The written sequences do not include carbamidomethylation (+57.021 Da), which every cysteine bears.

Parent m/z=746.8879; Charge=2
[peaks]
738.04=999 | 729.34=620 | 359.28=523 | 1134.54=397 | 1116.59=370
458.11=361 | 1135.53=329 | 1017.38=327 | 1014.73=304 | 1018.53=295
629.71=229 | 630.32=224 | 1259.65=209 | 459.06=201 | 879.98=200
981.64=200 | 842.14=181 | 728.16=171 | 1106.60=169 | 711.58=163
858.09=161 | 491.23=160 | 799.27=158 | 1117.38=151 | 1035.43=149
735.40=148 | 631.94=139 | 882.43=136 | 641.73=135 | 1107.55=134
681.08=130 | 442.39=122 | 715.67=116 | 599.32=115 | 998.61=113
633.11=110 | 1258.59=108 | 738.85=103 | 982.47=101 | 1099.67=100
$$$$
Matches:
1) GETVTFEGTIVPSR (probable)
Mods: none | Chemical formula: C65H105N17O23 | Calculated monoisotopic mass: 1491.7569 Da | Precursor mass error: +2.9 ppm | Intensity explained: 48% | Cleavages seen: 4 of 13 | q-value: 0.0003 | Species: Ceratopteris richardii | Precursor neutral mass: 1491.761 Da | Stretches of unproven order: G1-V4, T5-E7, G8-I10, P12-R14
Ions assigned:
359.28  y3
458.11  y4
729.34  y7
1106.60  y10
1035.43  b10
1134.54  b11
1017.38  b10-H2O
1116.59  b11-H2O
738.04  precursor-H2O++
1107.55  y10 13C
1135.53  b11 13C

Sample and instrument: Source organism: Ceratopteris richardii. Recorded for this sample: run type: fraction series; material: frond extract; extract: native extract, size exclusion chromatography. Proteins were cut into peptides with trypsin. The data come from Orbitrap Fusion. Fragment m/z values are accurate only to about 0.5.